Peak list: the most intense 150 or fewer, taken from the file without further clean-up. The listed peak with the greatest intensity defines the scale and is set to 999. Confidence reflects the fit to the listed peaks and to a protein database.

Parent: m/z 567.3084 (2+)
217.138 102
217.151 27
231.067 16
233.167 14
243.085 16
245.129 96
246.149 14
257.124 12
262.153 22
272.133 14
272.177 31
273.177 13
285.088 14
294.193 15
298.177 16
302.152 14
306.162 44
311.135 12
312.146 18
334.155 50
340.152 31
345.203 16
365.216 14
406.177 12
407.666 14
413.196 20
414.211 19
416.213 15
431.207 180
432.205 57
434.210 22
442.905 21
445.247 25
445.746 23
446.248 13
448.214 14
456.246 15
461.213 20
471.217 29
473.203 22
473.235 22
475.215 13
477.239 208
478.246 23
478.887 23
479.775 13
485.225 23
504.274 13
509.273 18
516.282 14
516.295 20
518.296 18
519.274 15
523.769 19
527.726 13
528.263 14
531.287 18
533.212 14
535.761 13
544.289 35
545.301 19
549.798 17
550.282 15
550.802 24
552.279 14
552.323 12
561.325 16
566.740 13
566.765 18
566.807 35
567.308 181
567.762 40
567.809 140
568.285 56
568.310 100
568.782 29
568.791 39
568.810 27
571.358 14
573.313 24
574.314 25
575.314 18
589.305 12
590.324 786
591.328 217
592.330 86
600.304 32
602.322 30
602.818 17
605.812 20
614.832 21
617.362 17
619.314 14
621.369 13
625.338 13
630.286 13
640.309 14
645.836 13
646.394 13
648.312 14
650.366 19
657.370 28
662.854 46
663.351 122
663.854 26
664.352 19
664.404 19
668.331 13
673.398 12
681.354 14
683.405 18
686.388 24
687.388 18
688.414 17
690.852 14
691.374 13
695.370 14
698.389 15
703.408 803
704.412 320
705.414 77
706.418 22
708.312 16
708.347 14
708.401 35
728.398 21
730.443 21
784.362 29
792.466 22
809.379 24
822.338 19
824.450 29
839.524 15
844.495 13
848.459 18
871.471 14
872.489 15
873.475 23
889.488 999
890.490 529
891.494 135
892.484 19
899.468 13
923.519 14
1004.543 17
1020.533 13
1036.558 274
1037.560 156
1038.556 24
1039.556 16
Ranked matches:
1. PFWIINTSR - 99%
Modified residues: none
Calculated mass: 1132.6029 Da
Error: -0.6 ppm
Share of listed intensity explained: 71%
Assigned peaks: 245.13 is b(2)+; 262.15 is y(2)+; 306.16 is FW-CO internal; 334.16 is FW internal; 413.20 is b(3)-H2O+; 416.21 is INTS internal; 431.21 is b(3)+; 445.25 is y(7)++; 445.75 is y(7)++ iso1; 446.25 is y(7)++ iso2; 477.24 is y(4)+; 478.25 is y(4)+ iso1; 516.30 is a(4)+; 544.29 is b(4)+; 567.31 is parent++; 567.81 is parent++ iso1; 568.31 is parent++ iso2; 568.81 is parent++ iso3; 590.32 is y(5)+; 591.33 is y(5)+ iso1; 592.33 is y(5)+ iso2; 657.37 is b(5)+; 686.39 is y(6)-NH3+; 687.39 is y(6)-NH3+ iso1; 703.41 is y(6)+; 704.41 is y(6)+ iso1; 705.41 is y(6)+ iso2; 706.42 is y(6)+ iso3; 871.47 is y(7)-H2O+; 889.49 is y(7)+; 890.49 is y(7)+ iso1; 891.49 is y(7)+ iso2; 1036.56 is y(8)+; 1037.56 is y(8)+ iso1; 1038.56 is y(8)+ iso2; 1039.56 is y(8)+ iso3

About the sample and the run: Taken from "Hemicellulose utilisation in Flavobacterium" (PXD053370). The analysed material came from Flavobacterium sp. F52. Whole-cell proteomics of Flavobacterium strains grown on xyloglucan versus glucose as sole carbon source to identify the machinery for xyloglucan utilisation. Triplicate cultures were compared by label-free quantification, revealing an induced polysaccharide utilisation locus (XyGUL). Recorded for this sample: material: whole cells; medium: minimal A medium with glucose. The sample was digested using trypsin. Acquisition instrument: Orbitrap Fusion.